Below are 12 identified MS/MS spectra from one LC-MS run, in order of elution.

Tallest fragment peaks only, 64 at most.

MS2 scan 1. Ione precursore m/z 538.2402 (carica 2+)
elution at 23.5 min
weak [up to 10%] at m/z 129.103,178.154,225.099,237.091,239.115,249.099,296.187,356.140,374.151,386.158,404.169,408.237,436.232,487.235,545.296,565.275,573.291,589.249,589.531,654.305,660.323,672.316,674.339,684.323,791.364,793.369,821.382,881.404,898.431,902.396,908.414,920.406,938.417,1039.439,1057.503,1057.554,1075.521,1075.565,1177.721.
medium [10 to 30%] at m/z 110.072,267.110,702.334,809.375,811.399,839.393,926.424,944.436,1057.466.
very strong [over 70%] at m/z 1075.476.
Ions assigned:
110.072: H immonium
225.099: HS internal
237.091: y2
239.115: a2
249.099: b2-H2O
267.110: b2
356.140: y3-H2O
374.151: y3
386.158: b3-H2O
404.169: b3
436.232: HGQL internal
487.235: y4
589.249: b5
654.305: y6-H2O
672.316: y6
674.339: a6
684.323: b6-H2O
702.334: b6
791.364: y7-H2O
809.375: y7
811.399: a7
821.382: b7-H2O
839.393: b7
898.431: a8
908.414: b8-H2O
920.406: y8-H2O
926.424: b8
938.417: y8
1075.476: precursor
Peptide: HEHGQLHSM
Confidence in the match: 99%

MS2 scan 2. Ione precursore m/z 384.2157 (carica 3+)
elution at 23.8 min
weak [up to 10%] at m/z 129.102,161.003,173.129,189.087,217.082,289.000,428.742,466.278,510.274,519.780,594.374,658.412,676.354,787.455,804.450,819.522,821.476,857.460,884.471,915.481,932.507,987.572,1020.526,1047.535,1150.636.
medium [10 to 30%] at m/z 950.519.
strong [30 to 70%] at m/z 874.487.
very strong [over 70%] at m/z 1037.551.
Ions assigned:
173.129: a2
189.087: SE-CO internal
217.082: SE internal
510.274: y8-H2O(2+)
676.354: y5-NH3
804.450: y6-NH3
821.476: y6
932.507: y7-H2O
950.519: y7
1020.526: y8-NH3
1037.551: y8
1150.636: precursor
Peptide: LSEKQRARY
Confidence in the match: 90%

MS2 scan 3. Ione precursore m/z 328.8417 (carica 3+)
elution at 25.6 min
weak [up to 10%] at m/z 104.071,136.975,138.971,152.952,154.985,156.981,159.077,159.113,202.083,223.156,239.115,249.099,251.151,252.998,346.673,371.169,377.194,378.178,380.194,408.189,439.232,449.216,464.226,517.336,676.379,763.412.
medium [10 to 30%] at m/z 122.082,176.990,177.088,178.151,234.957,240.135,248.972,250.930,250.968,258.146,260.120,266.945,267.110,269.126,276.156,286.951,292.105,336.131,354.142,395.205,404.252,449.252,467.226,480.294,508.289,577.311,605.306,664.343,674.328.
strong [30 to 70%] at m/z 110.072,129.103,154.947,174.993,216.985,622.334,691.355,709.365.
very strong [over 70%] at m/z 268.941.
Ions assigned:
110.072: H immonium
159.077: y2-H2O
177.088: y2
240.135: b2-H2O
258.146: b2
276.156: y3
346.673: b6-NH3(2+)
377.194: b3-H2O
378.178: b3-NH3
380.194: EHI internal
395.205: b3
439.232: b8-H2O(2+)
480.294: a4
508.289: b4
605.306: b5-NH3
622.334: b5
691.355: b6-H2O
709.365: b6
Peptide: KEHINSVSA
Confidence in the match: 99%

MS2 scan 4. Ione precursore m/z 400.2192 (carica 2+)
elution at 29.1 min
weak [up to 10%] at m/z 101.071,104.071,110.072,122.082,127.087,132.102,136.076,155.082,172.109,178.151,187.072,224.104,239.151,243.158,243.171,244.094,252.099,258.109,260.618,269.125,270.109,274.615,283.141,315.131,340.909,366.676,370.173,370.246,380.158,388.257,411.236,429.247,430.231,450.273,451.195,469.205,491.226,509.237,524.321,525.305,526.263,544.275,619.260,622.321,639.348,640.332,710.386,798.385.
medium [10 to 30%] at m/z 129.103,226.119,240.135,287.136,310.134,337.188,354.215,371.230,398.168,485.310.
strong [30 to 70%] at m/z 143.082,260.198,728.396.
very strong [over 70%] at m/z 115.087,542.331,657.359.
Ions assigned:
101.071: Q immonium
115.087: a2
127.087: GP-CO internal
132.102: y1
143.082: b2
155.082: GP internal
187.072: AD internal
226.119: PQ internal
243.158: y4(2+)
243.171: y2-NH3
244.094: ADG internal
258.109: b3
260.198: y2
270.109: DGP internal
283.141: GPQ internal
287.136: a4
315.131: b4
354.215: PQK internal
370.246: y3-H2O
371.230: y3-NH3
388.257: y3
398.168: DGPQ internal
411.236: GPQK internal
485.310: y4
525.305: y5-NH3
542.331: y5
639.348: y6-H2O
640.332: y6-NH3
657.359: y6
710.386: y7-H2O
728.396: y7
Peptide: AADGPQKL
Confidence in the match: 99%

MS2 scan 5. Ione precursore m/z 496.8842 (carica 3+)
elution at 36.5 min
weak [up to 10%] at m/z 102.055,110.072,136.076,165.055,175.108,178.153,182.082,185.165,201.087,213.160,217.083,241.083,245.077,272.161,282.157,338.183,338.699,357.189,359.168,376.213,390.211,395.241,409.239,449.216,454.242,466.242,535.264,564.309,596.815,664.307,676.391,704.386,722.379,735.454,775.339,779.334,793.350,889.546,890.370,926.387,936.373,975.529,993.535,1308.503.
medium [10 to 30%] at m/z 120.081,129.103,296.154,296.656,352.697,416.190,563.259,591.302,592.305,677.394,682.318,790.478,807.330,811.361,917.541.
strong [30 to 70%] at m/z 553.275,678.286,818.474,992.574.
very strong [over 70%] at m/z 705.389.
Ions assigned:
102.055: E immonium
120.081: F immonium
136.076: Y immonium
182.082: y1
338.183: y2
359.168: b3
416.190: b4
449.216: y3-NH3
466.242: y3
535.264: y4-H2O
553.275: y4
563.259: b5
664.307: y5-H2O
678.286: b6
682.318: y5
779.334: a7
793.350: y6-H2O
807.330: b7
811.361: y6
926.387: y7
936.373: b8
Peptide: RSDGFDEESQRY
Confidence in the match: 99%

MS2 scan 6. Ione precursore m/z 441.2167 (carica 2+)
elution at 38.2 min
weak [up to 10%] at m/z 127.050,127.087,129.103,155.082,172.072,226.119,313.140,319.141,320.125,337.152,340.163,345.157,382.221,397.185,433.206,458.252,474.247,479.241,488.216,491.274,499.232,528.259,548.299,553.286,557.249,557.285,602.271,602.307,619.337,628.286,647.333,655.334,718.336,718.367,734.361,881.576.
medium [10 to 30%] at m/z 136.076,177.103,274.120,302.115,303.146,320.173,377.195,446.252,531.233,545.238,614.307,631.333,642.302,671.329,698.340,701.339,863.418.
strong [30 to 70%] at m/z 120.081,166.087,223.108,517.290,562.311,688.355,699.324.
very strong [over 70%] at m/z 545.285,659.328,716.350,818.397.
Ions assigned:
120.081: F immonium
127.087: GP-CO internal
136.076: Y immonium
155.082: GP internal
166.087: y1
172.072: NG internal
223.108: y2
226.119: GPA internal
303.146: b2-NH3
319.141: y3-H2O
320.125: y3-NH3
320.173: b2
337.152: y3
340.163: GPAN internal
377.195: b3
382.221: RGPA internal
446.252: a4
474.247: b4
488.216: y5-NH3
517.290: a5
528.259: b5-NH3
545.238: y6-NH3
545.285: b5
631.333: a6
642.302: b6-NH3
659.328: b6
688.355: a7
698.340: b7-H2O
699.324: b7-NH3
701.339: y7-NH3
716.350: b7
718.367: y7
Peptide: YRGPANGF
Confidence in the match: 99%

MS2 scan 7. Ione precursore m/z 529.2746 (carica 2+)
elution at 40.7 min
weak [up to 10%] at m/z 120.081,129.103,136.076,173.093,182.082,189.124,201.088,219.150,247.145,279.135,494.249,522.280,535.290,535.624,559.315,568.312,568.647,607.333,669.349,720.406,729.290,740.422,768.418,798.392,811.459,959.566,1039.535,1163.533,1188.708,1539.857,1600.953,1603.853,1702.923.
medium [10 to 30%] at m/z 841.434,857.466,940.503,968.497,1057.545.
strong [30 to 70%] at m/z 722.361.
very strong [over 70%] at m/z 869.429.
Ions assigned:
120.081: F immonium
173.093: a2
189.124: y2
201.088: b2
219.150: FV-CO internal
247.145: FV internal
494.249: b4
522.280: HRID internal
607.333: b5
720.406: y6
722.361: b6
841.434: a7
857.466: y7
869.429: b7
940.503: a8
968.497: b8
1057.545: precursor
Peptide: AEHRIDFVA
Confidence in the match: 99%

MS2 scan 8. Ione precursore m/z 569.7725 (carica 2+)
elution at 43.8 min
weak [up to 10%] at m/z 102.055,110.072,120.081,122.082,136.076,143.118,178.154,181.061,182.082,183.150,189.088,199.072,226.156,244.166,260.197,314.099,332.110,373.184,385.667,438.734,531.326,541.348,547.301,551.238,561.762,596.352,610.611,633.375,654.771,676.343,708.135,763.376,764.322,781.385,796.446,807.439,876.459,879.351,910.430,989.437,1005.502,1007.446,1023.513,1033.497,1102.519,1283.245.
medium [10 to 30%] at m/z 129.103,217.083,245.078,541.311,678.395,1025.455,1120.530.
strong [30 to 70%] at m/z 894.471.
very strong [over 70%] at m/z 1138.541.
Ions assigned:
102.055: E immonium
120.081: F immonium
217.083: a2
245.078: b2
260.197: y2
314.099: b3-H2O
332.110: b3
438.734: y7-H2O(2+)
531.326: y4
547.301: FRDK internal
678.395: y5
764.322: b6
807.439: y6
876.459: y7-H2O
879.351: b7
894.471: y7
989.437: b8-H2O
1005.502: y8-H2O
1007.446: b8
1023.513: y8
1138.541: precursor
Peptide: DESEFRDKL
Confidence in the match: 99%

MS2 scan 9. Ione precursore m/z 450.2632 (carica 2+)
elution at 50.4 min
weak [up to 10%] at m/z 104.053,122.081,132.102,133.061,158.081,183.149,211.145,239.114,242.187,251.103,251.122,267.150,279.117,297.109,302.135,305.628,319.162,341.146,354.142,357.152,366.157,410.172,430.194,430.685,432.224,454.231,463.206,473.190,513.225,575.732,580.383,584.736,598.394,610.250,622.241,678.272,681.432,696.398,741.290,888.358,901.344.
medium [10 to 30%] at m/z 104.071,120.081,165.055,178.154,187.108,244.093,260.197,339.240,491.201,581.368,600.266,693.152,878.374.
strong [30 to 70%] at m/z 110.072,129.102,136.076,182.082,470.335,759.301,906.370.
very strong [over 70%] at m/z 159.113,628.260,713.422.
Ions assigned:
132.102: y1
159.113: a2
187.108: b2
242.187: y2-H2O
260.197: y2
302.135: b3
339.240: PLK internal
341.146: DQP internal
430.194: b4
454.231: DQPL internal
470.335: y4
581.368: y5-NH3
598.394: y5
696.398: y6-NH3
713.422: y6
Peptide: SVDQPLKI
Confidence in the match: 99%

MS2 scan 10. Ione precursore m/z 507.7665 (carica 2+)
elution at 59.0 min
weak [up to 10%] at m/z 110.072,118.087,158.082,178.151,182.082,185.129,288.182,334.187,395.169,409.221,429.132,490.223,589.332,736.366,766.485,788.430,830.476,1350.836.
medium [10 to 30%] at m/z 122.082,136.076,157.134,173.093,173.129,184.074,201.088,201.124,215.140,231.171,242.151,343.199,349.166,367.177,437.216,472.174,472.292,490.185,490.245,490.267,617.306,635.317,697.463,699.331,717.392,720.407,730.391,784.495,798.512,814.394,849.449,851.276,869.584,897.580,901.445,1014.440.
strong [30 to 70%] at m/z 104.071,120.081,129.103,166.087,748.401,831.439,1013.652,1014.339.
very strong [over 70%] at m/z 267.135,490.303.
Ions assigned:
110.072: H immonium
120.081: F immonium
157.134: a2
166.087: y1
185.129: b2
267.135: y2
409.221: a4
437.216: b4
617.306: b6-H2O
635.317: b6
720.407: a7
730.391: b7-H2O
748.401: b7
831.439: b8-H2O
849.449: b8
901.445: y8
Peptide: IADHPTLTF
Confidence in the match: 99%

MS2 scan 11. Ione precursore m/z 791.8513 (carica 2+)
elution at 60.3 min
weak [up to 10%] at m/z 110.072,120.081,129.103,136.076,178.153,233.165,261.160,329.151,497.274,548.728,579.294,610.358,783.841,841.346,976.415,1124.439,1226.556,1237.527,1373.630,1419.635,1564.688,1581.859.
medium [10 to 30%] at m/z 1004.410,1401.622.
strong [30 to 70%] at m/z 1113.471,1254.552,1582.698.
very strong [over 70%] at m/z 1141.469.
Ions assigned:
110.072: H immonium
120.081: F immonium
136.076: Y immonium
233.165: IF-CO internal
261.160: IF internal
329.151: y2
579.294: y4
841.346: b7
976.415: a8
1004.410: b8
1113.471: a9
1124.439: b9-NH3
1141.469: b9
1226.556: a10
1237.527: b10-NH3
1254.552: b10
1373.630: a11
1401.622: b11
1582.698: precursor
Peptide: (pyro)-QSENERNYHIFY
Confidence in the match: 90%

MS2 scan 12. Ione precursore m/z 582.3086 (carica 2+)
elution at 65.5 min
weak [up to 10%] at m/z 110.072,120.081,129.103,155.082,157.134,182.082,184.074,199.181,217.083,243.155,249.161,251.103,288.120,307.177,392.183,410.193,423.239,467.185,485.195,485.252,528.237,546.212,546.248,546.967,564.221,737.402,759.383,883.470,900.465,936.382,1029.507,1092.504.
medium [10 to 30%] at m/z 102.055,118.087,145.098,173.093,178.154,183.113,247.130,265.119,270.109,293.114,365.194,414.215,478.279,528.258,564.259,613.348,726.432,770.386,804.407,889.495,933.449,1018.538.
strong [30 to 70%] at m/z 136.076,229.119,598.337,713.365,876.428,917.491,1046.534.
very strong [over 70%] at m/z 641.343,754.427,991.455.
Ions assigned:
102.055: E immonium
110.072: H immonium
118.087: y1
136.076: Y immonium
229.119: y2-H2O
247.130: y2
249.161: a2
265.119: YE-CO internal
293.114: YE internal
365.194: IHN internal
392.183: y3-H2O
410.193: y3
414.215: b3
478.279: IHNI internal
528.258: b4
613.348: a5
641.343: b5
726.432: a6
737.402: b6-NH3
754.427: b6
889.495: a7
900.465: b7-NH3
917.491: b7
1018.538: a8
1029.507: b8-NH3
1046.534: b8
Peptide: YIHNILYEV
Confidence in the match: 99%

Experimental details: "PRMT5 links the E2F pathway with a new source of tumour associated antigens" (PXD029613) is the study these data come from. Sampled organism(s): Homo sapiens. The sample: strain: HCT116; material: colon cancer cells. Was there a digestion step? No, the peptides were measured without protease treatment. Measurements were performed with Orbitrap Fusion Lumos as the instrument.